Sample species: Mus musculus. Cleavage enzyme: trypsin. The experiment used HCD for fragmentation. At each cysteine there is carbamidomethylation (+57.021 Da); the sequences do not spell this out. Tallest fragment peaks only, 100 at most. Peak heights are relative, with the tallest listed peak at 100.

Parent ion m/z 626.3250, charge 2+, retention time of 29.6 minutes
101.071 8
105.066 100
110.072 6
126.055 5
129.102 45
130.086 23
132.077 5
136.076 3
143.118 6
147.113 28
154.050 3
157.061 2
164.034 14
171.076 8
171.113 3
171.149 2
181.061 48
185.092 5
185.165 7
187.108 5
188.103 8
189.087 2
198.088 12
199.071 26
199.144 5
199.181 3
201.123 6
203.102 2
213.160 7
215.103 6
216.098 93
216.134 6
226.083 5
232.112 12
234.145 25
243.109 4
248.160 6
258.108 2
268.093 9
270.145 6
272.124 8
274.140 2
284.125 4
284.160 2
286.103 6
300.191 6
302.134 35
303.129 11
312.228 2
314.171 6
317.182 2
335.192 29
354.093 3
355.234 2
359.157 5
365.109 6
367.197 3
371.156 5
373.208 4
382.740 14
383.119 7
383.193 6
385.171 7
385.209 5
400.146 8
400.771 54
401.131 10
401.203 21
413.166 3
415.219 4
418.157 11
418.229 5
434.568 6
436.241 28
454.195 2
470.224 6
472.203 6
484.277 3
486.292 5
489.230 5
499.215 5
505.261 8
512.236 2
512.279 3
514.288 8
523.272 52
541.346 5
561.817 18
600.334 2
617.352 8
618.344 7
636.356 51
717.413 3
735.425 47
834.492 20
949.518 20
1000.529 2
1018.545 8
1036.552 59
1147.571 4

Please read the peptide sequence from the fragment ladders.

Charge 2+ and m/z 626.3250 put the neutral mass of the precursor at 1250.635 Da.

y series | from C-terminus | start H2O + H+ (19.018):
y1 147.113: +128.095 = K
y2 234.145: +87.032 = S
y3 335.192: +101.047 = T
y4 436.241: +101.049 = T
y5 523.272: +87.031 = S
y6 636.356: +113.084 = L/I
y7 735.425: +99.069 = V
y8 834.492: +99.067 = V
y9 949.518: +115.026 = D
y10 1036.552: +87.034 = S
MH+ exceeds the last y ion by 215.09, corresponding to maybe N + T, or Q + S; order not shown

b series, read from the N-terminus, beginning at a proton (1.007):
b2 216.098: +215.091 = maybe N + T, or Q + S; order not shown
b3 303.129: +87.031 = S
b4 418.157: +115.028 = D

What the steps support is [215.091]SDVVLSTTSK; they leave the rest open. L = Leu or Ile.

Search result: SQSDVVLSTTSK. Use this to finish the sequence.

SQ weighs 215.091, for the gap of 215.091.
The whole peptide comes to 1250.635 Da, against 1250.635 measured.

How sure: confident
Peak assignments: 216.098 -> b2, 1036.552 -> y10, 523.272 -> y5, 636.356 -> y6, 735.425 -> y7, 129.102 -> y1-H2O, 302.134 -> int. SDV, 335.192 -> y3, 436.241 -> y4, 147.113 -> y1, 199.071 -> b2-NH3, 234.145 -> y2, 130.086 -> y1-NH3, 401.203 -> int. SDVV, 949.518 -> y9, 834.492 -> y8, 198.088 -> b2-H2O, 303.129 -> b3, 418.157 -> b4, 401.131 -> b4-NH3, 1018.545 -> y10-H2O, 400.146 -> b4-H2O, 171.076 -> int. ST-H2O, 505.261 -> y5-H2O, 188.103 -> a2, 101.071 -> imm. Q, 213.160 -> int. VL, 618.344 -> y6-H2O, 185.165 -> int. VL-CO, 216.134 -> y2-H2O, 286.103 -> b3-NH3, 201.123 -> int. LS, 300.191 -> int. VLS, 314.171 -> int. DVV, 215.103 -> int. DV, 499.215 -> b5-H2O, 187.108 -> int. DV-CO, 199.144 -> int. VV, 185.092 -> int. TT-H2O, 418.229 -> y4-H2O, 284.125 -> int. SDV-H2O, 717.413 -> y7-H2O, 203.102 -> int. TT, 317.182 -> y3-H2O, 171.149 -> int. VV-CO, 189.087 -> int. ST, 312.228 -> int. VVL